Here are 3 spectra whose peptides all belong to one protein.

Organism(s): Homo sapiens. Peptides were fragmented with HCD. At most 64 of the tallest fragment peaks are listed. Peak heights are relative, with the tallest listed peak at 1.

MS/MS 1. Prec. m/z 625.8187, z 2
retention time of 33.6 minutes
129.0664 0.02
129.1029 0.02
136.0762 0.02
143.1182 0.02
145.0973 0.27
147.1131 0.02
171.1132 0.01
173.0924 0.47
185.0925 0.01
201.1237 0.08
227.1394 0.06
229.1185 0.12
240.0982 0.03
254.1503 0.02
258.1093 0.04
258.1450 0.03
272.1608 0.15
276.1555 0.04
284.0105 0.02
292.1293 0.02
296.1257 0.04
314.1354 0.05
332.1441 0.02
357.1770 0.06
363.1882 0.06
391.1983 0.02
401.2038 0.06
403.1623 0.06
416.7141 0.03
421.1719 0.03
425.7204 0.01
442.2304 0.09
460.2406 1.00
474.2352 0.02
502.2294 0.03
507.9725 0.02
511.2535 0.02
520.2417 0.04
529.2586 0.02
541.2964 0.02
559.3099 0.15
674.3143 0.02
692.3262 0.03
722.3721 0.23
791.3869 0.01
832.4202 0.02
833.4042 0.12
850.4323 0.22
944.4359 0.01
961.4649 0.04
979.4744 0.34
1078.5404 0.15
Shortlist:
1. TAVEQYVPSEK	99%
Assigned peaks: 129.1029 -> y1-H2O | 136.0762 -> imm Y | 143.1182 -> internal AV-CO | 145.0973 -> a2 | 147.1131 -> y1 | 171.1132 -> internal AV | 173.0924 -> b2 | 185.0925 -> internal PS | 201.1237 -> internal VE-CO | 229.1185 -> internal VE | 240.0982 -> internal EQ-H2O | 254.1503 -> b3-H2O | 258.1093 -> internal EQ | 258.1450 -> y2-H2O | 272.1608 -> b3 | 276.1555 -> y2 | 292.1293 -> internal QY | 296.1257 -> internal PSE-H2O | 314.1354 -> internal PSE | 357.1770 -> internal VEQ | 363.1882 -> y3 | 391.1983 -> internal QYV | 401.2038 -> b4 | 403.1623 -> internal EQY-H2O | 416.7141 -> y7-H2O^2 | 421.1719 -> internal EQY | 425.7204 -> y7^2 | 442.2304 -> y4-H2O | 460.2406 -> y4 | 511.2535 -> b5-H2O | 520.2417 -> internal VEQY | 529.2586 -> b5 | 541.2964 -> y5-H2O | 559.3099 -> y5 | 674.3143 -> b6-H2O | 692.3262 -> b6 | 722.3721 -> y6 | 791.3869 -> b7 | 832.4202 -> y7-H2O | 833.4042 -> y7-NH3 | 850.4323 -> y7 | 961.4649 -> y8-H2O | 979.4744 -> y8 | 1078.5404 -> y9

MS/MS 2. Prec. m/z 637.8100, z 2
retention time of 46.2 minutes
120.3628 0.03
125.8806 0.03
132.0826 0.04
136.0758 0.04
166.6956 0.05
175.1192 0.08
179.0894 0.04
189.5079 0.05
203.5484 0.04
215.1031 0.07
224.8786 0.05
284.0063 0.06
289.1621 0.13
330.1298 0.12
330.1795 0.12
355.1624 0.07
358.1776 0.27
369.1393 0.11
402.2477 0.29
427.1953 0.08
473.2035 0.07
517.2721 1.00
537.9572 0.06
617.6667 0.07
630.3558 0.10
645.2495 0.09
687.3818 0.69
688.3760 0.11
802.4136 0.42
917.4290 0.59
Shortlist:
1. [Gln->pyro-Glu]-QFVDDGIDLNR	90%
Assigned peaks: 175.1192 -> y1 | 215.1031 -> internal VD | 289.1621 -> y2 | 330.1298 -> internal VDD | 330.1795 -> a3 | 358.1776 -> b3 | 402.2477 -> y3 | 473.2035 -> b4 | 517.2721 -> y4 | 630.3558 -> y5 | 645.2495 -> b6 | 687.3818 -> y6 | 802.4136 -> y7 | 917.4290 -> y8

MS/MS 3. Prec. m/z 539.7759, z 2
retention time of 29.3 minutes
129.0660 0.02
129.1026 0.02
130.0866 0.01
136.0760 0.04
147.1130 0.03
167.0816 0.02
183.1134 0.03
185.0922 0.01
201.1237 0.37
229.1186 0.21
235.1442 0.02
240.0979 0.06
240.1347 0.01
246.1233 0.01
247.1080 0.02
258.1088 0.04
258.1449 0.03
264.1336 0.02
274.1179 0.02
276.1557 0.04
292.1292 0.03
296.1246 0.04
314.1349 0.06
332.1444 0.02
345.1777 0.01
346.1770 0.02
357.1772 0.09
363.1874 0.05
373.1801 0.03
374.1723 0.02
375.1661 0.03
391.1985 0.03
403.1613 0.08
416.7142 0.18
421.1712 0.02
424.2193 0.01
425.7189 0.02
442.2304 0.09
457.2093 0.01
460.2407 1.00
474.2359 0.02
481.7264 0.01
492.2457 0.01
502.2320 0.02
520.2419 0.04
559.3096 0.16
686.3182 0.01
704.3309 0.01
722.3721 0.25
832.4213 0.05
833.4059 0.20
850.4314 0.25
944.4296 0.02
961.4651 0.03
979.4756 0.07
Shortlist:
1. VEQYVPSEK	99%
Assigned peaks: 129.1026 -> y1-H2O | 130.0866 -> y1-NH3 | 136.0760 -> imm Y | 147.1130 -> y1 | 167.0816 -> internal PS-H2O | 185.0922 -> internal PS | 201.1237 -> a2 | 229.1186 -> b2 | 240.0979 -> internal EQ-H2O | 258.1088 -> internal EQ | 258.1449 -> y2-H2O | 264.1336 -> internal QY-CO | 276.1557 -> y2 | 292.1292 -> internal QY | 296.1246 -> internal PSE-H2O | 314.1349 -> internal PSE | 345.1777 -> y3-H2O | 357.1772 -> b3 | 363.1874 -> y3 | 391.1985 -> internal QYV | 403.1613 -> internal EQY-H2O | 416.7142 -> y7-H2O^2 | 421.1712 -> internal EQY | 425.7189 -> y7^2 | 442.2304 -> y4-H2O | 460.2407 -> y4 | 481.7264 -> y8-NH3^2 | 492.2457 -> a4 | 502.2320 -> b4-H2O | 520.2419 -> b4 | 559.3096 -> y5 | 722.3721 -> y6 | 832.4213 -> y7-H2O | 833.4059 -> y7-NH3 | 850.4314 -> y7 | 961.4651 -> y8-H2O | 979.4756 -> y8

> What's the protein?
Transmembrane protein 59 (TMEM59, Q9BXS4).

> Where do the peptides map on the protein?
QFVDDGIDLNR (81-91), TAVEQYVPSEK (263-273), VEQYVPSEK (265-273).

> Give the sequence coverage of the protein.
The peptides include 22 of the 323 residues of the protein (7%).